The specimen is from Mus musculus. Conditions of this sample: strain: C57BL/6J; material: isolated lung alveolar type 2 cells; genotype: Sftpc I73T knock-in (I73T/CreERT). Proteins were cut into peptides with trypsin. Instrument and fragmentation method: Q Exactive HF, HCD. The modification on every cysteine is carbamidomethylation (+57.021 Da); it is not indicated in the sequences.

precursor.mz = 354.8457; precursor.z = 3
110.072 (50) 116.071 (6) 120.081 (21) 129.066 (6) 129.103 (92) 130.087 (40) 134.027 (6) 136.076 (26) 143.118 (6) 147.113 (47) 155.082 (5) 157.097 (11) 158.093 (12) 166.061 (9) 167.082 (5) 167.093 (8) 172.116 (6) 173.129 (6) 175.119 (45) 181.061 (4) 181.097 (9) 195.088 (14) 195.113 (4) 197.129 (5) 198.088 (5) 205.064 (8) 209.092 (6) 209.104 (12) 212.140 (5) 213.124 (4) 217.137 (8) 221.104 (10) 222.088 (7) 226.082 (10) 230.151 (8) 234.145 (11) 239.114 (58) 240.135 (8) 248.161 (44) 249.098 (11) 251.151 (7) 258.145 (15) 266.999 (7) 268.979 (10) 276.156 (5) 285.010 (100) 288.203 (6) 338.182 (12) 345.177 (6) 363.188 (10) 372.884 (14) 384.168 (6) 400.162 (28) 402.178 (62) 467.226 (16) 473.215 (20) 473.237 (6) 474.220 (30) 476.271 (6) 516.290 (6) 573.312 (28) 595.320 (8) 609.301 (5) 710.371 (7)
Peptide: THYAVQDTK [99%]
Modified residues: none
Molecular formula: C46H71N13O16
Calculated monoisotopic mass: 1061.5142 Da
Matched intensity: 48%
Backbone bonds with an ion: 6 of 8
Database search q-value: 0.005
Order not fixed by the main ion series: T1-H2, V5-Q6
Assigned peaks:
imm H 110.072
y2-NH3++ 116.071
y1-H2O 129.103
y1-NH3 130.087
imm Y 136.076
y1 147.113
b2-H2O 221.104
y2-H2O 230.151
b2 239.114
y2 248.161
y3-H2O 345.177
y3 363.188
b3-H2O 384.168
b3 402.178
b4 473.215
y4-H2O 473.237
y4-NH3 474.220